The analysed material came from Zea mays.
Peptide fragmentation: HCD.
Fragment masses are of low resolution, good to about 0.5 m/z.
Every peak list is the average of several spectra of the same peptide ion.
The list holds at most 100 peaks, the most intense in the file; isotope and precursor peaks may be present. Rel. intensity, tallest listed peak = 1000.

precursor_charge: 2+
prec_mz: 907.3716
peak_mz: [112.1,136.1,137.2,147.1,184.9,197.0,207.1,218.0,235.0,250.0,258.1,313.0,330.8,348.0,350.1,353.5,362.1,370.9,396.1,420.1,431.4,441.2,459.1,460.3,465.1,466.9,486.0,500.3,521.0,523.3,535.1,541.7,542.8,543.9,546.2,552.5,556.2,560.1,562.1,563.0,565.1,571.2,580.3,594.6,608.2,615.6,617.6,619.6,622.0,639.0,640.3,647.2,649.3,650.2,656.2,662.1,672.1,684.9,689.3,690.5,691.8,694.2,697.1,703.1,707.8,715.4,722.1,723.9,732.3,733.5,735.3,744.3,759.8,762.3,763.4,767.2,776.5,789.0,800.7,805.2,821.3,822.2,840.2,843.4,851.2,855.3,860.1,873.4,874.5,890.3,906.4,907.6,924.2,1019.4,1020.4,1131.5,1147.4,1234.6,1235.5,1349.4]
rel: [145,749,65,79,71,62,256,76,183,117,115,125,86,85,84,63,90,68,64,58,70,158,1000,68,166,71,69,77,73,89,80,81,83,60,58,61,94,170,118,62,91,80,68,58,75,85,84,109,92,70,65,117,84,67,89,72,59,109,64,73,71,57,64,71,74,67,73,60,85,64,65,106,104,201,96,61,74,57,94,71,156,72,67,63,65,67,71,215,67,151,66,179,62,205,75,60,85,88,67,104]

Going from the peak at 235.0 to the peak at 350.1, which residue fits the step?
A gap of 115.1 fits aspartate (D), residue mass 115.0.

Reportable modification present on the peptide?
No, there is none to report.

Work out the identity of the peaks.
459.1 = y4, 207.1 = a2, 873.4 = y8-NH3, 1019.4 = y9, 762.3 = y7, 235.0 = b2, 560.1 = y5, 465.1 = b4, 441.2 = y4-H2O, 890.3 = y8, 562.1 = b5-H2O, 647.2 = y6, 258.1 = y2-NH3, 744.3 = y7-H2O, 1349.4 = y12, 763.4 = y7 M+1, 362.1 = y3, 1234.6 = y11, 1147.4 = y10, 649.3 = b6-H2O, 617.6 = y11(2+), 350.1 = b3, 147.1 = y1, 1020.4 = y9 M+1, 460.3 = y4 M+1, 874.5 = y8-NH3 M+1, 1235.5 = y11 M+1, 924.2 = b8, 767.2 = a7

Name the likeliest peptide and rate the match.
YADDDSQEQDSTPSQK (confidence 0.99)

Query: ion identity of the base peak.
The m/z 459.1 peak is y4, meaning the last 4 residues (PSQK), charge 1+.

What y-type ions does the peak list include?
y1, y3, y4, y5, y6, y7, y8, y9, y10, y11 and y12.

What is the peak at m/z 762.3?
m/z 762.3 is y7: the last 7 residues (DSTPSQK), charge 1+.

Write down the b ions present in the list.
b2, b3, b4 and b8.